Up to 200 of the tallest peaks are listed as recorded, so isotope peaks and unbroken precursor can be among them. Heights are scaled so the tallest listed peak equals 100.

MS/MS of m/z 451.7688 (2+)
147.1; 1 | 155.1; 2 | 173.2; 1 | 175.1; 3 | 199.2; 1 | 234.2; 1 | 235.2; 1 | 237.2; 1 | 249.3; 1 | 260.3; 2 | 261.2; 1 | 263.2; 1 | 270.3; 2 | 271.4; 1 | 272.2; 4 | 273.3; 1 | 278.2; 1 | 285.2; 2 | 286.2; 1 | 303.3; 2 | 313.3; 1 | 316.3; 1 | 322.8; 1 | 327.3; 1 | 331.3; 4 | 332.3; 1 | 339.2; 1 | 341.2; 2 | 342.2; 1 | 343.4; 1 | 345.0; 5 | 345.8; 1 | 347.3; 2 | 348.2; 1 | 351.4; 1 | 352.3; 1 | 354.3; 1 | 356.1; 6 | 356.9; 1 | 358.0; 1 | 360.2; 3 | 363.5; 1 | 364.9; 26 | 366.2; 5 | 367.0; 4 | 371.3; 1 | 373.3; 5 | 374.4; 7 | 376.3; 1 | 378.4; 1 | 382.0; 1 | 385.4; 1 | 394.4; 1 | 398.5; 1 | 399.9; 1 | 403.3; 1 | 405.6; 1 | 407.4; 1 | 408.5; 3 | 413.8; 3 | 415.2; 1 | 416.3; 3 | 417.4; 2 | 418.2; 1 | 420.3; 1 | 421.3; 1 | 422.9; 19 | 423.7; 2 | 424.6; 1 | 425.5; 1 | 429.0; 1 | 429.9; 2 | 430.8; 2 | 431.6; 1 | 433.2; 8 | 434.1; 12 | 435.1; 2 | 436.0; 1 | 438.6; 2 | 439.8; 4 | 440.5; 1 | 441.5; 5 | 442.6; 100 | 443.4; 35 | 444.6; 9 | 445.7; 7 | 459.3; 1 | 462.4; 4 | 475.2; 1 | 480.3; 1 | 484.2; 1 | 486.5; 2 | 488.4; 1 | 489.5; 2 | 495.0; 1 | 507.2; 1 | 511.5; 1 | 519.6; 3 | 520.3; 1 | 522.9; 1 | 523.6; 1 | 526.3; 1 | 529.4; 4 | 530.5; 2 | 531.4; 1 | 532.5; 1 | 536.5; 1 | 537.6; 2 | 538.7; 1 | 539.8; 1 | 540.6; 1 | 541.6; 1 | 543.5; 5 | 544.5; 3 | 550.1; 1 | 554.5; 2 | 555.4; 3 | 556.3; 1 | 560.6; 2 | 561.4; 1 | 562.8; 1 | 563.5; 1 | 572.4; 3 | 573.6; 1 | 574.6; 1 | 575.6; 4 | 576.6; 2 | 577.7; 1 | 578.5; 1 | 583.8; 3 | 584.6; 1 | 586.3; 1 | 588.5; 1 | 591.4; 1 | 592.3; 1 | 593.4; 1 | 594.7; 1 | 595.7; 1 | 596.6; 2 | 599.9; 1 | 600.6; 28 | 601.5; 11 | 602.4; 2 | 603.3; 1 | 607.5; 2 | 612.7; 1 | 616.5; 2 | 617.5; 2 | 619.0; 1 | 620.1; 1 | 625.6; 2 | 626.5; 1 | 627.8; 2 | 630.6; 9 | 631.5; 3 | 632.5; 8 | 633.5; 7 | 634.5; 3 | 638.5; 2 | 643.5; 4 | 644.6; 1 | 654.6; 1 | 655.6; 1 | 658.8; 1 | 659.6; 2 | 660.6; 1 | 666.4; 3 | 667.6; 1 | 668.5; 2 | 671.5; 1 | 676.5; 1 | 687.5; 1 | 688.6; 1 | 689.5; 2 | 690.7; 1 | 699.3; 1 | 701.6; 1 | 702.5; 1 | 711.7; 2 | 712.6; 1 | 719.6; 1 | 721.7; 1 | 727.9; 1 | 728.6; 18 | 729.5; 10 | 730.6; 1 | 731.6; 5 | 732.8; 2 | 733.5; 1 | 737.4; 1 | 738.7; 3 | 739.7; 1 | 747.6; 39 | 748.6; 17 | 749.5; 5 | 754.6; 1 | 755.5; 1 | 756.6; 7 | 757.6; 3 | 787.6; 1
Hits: {"SSQGVLALK": "99%"}
Error: -0.3 ppm
Bond coverage: 6 of 8
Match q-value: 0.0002
Residues whose order the peaks leave open: V5-L6
What each peak is:
* 331.3 = y(3)
* 360.2 = b(4)
* 364.9 = y(7) 2+
* 442.6 = p-H2O 2+
* 543.5 = y(5)
* 555.4 = b(6)-NH3
* 556.3 = b(6)-NH3 isotope
* 572.4 = b(6)
* 573.6 = b(6) isotope
* 600.6 = y(6)
* 601.5 = y(6) isotope
* 643.5 = b(7)
* 644.6 = b(7) isotope
* 728.6 = y(7)
* 729.5 = y(7) isotope
* 756.6 = b(8)
* 757.6 = b(8) isotope

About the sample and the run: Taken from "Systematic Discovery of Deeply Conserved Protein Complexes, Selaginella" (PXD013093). The origin of the sample is Selaginella moellendorffii. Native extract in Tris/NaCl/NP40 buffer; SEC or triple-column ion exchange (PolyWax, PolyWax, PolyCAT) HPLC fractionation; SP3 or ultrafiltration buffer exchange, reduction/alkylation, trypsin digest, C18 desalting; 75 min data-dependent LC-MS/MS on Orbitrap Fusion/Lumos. Recorded for this sample: run type: fraction series; material: green tissue; extract: native protein extract, size exclusion chromatography; fraction: SEC fraction 12. Enzyme used for proteolysis: trypsin. Source instrument: Orbitrap Fusion Lumos. Fragments were measured at unit resolution, so match them within 0.5 m/z.